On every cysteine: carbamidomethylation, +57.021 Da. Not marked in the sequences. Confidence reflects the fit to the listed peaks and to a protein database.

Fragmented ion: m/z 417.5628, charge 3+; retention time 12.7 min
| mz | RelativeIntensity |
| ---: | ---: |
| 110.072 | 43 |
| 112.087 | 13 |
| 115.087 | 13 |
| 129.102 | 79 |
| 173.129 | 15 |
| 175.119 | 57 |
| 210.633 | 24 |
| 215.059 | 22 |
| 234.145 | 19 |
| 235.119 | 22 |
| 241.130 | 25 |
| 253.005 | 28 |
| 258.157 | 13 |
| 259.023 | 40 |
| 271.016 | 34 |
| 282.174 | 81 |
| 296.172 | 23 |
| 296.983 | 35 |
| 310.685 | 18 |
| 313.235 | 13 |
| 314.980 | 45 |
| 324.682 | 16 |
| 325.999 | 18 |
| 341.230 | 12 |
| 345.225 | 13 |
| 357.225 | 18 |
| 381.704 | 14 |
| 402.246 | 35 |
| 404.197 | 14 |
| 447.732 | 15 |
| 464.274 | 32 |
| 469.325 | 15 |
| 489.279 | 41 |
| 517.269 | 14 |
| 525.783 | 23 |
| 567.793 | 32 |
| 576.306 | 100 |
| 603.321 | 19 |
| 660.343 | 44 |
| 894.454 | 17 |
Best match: VTRPHGNSGAVR
Posterior probability: 0.99
Modified residues: none; Theoretical neutral mass: 1249.6640 Da; Error: +2.1 ppm; Cleavages seen: 9 of 11; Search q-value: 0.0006; Observed mass: 1249.667 Da
Fragment annotation: 110.072 = imm H; 112.087 = imm R-NH3; 173.129 = a2; 175.119 = y1; 235.119 = internal PH; 258.157 = internal TR; 296.172 = b5 2+; 324.682 = b6 2+; 345.225 = y3; 357.225 = b3; 381.704 = b7 2+; 402.246 = y4; 447.732 = y9 2+; 489.279 = y5; 517.269 = y10-NH3 2+; 525.783 = y10 2+; 567.793 = y11-NH3 2+; 576.306 = y11 2+; 603.321 = y6; 660.343 = y7; 894.454 = y9

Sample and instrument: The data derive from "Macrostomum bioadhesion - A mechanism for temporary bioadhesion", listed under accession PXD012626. Derived from Macrostomum lignano. Recorded for this sample: strain: DV1. The sample was digested using trypsin. Instrument: Q Exactive (fragmentation by HCD).